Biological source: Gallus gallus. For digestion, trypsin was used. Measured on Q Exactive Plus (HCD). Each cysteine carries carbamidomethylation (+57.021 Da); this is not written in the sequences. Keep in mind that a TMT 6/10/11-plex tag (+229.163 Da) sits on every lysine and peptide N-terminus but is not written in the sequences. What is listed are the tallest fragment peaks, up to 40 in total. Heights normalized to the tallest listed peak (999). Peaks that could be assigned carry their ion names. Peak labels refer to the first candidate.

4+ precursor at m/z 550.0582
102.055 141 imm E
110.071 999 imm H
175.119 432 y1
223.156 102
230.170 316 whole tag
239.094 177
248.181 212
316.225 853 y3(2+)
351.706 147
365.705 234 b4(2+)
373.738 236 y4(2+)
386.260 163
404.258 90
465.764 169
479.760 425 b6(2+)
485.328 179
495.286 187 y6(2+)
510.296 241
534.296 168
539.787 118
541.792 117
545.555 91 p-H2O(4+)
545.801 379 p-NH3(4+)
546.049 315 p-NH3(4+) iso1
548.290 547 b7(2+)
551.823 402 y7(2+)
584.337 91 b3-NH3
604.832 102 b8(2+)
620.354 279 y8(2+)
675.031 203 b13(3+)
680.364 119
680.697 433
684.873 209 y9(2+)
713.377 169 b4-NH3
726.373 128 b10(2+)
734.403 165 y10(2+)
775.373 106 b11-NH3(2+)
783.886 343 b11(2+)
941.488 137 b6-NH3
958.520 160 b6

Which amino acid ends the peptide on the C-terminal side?
Arginine (R).

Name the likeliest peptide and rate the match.
* RSQEVEHLNEDVKR [99%]

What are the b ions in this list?
b4, b6, b7, b8, b10, b11 and b13.

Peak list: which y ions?
y1, y3, y4, y6, y7, y8, y9 and y10.

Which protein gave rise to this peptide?
Nucleoprotein TPR (TPR, A0A8V0ZIK0), residues 220 to 233.